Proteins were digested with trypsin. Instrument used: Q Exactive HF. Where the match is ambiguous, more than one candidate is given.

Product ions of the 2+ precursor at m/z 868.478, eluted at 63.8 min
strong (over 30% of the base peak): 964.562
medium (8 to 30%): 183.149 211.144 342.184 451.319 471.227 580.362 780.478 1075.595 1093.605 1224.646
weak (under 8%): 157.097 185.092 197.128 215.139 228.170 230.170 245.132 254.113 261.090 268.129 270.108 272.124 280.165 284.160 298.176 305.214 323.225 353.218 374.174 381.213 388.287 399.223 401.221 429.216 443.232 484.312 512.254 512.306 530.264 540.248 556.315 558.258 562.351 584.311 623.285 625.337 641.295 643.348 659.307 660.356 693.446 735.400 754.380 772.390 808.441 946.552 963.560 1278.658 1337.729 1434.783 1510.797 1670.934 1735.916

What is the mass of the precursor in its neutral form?
Result 1734.941 Da; calc: (m/z − 1.00728) × 2.

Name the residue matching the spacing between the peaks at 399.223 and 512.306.
Subtraction gives 113.083, which matches the residue mass of leucine or isoleucine (L/I) (113.084).

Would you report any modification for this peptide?
Yes, specifically a TMTpro tag on K13.

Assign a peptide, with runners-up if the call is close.
ITSPLMEPSSIEK(tmtpro)
Est. probability: 99%
Not ruled out: n/a

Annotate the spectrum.
y6 (964.562), y2 (580.362), y7 (1093.605), y1 (451.319), internal PL (211.144), internal PLME (471.227), y8 (1224.646), internal PL-CO (183.149), y4 (780.478), y7-H2O (1075.595), internal PLM (342.184), internal SPL (298.176), y3 (693.446), y10 (1434.783), y6-H2O (946.552), internal ME (261.090), b3-H2O (284.160), internal SPL-H2O (280.165), b4 (399.223), internal SP (185.092), internal SPLM (429.216), b2-H2O (197.128), b5 (512.306), internal SP-CO (157.097), b4-H2O (381.213), tag ion (305.214), y9 (1337.729), y2-H2O (562.351), a5 (484.312), b7-H2O (754.380), internal LME (374.174), b7 (772.390), b6-H2O (625.337), internal PSS-H2O (254.113), b6 (643.348), internal LM (245.132), internal PSS (272.124), b2 (215.139)

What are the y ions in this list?
y1, y2, y3, y4, y6, y7, y8, y9 and y10.